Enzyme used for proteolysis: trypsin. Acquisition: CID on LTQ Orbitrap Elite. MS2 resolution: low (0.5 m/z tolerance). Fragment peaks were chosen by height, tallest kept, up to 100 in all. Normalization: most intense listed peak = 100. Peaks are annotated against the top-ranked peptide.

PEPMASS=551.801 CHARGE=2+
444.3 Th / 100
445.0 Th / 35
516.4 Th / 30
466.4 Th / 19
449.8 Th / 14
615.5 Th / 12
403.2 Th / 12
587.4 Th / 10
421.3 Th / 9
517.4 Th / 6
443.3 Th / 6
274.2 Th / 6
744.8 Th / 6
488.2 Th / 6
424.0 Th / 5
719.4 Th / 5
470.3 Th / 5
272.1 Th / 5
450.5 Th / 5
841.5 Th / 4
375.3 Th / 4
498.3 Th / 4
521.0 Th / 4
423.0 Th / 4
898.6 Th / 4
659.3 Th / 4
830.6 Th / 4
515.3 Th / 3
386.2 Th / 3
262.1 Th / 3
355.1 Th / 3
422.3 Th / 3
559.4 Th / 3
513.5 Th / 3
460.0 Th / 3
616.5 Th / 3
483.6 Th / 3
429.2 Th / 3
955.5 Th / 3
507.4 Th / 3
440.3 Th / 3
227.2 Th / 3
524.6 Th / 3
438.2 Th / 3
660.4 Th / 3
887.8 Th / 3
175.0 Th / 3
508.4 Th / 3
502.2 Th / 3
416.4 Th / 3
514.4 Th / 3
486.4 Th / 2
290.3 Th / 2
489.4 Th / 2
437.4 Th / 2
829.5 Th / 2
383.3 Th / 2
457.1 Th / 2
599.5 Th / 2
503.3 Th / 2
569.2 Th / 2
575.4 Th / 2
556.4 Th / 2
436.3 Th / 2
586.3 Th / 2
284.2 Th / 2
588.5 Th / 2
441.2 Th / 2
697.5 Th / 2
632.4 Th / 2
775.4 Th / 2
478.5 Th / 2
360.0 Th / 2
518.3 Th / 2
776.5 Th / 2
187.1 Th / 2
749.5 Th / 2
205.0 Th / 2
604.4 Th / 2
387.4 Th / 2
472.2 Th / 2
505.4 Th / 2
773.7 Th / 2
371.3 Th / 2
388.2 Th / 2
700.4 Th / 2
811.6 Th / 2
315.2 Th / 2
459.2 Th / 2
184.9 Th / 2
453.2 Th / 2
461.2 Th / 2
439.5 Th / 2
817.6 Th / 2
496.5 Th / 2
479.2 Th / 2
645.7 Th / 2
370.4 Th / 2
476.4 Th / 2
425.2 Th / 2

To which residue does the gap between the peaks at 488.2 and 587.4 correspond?
That is a gap of 99.2, so it matches valine (V) (residue mass 99.1).

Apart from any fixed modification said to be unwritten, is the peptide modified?
No modification to report.

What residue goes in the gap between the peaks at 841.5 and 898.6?
They sit 57.1 apart, and that matches glycine (G) (residue mass 57.0).

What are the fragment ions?
y2 = 274.2, y3 = 403.2, y4 = 516.4, y5 = 615.5, y7 = 841.5, y7^2 = 421.3, y8 = 898.6, y8^2 = 449.8, y9 = 955.5, b3 = 262.1, b5 = 488.2, b6 = 587.4, b8 = 829.5, y3-NH3 = 386.2, b5-H2O = 470.3, b5 13C = 489.4, y4 13C = 517.4, b6 13C = 588.5, y5 13C = 616.5

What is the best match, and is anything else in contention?
FGGPEVLEVR
Conf.: 99%
Also possible: n/a